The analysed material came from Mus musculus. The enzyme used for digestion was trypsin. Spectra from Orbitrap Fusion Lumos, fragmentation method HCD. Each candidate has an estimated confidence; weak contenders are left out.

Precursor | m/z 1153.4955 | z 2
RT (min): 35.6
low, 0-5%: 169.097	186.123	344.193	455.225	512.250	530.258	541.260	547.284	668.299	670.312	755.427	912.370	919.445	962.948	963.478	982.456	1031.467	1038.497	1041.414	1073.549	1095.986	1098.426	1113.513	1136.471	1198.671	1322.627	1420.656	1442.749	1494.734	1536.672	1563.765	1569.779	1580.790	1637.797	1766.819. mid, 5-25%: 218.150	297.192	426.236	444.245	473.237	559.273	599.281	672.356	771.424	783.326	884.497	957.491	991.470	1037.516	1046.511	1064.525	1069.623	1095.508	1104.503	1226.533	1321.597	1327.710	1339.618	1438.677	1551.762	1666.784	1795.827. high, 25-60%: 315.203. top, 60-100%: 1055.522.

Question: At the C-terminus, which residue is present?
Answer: K, that is, lysine.

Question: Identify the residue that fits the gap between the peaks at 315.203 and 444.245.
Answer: The spacing of 129.042 matches glutamate (E), whose residue mass is 129.043.

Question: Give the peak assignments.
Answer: 169.097: b2-NH3; 186.123: b2; 218.150: y2; 297.192: y3-H2O; 315.203: y3; 344.193: b4; 426.236: y4-H2O; 444.245: y4; 455.225: b5-H2O; 473.237: b5; 512.250: b6-H2O; 530.258: b6; 541.260: y5-H2O; 559.273: y5; 599.281: b7-H3PO4; 672.356: y6; 771.424: y7; 1069.623: y10; 1104.503: parent-H3PO4++; 1198.671: y11; 1327.710: y12; 1442.749: y13; 1536.672: b15-H3PO4

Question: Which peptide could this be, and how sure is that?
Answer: KGSAEGS(+79.97)S(+79.97)DEEGKLVIDEPAK
Probability correct: 0.99

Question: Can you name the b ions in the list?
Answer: b2, b4, b5 and b6.

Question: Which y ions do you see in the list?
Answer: y2, y3, y4, y5, y6, y7, y10, y11, y12 and y13.

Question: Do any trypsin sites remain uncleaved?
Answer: 2, after K1 and K13.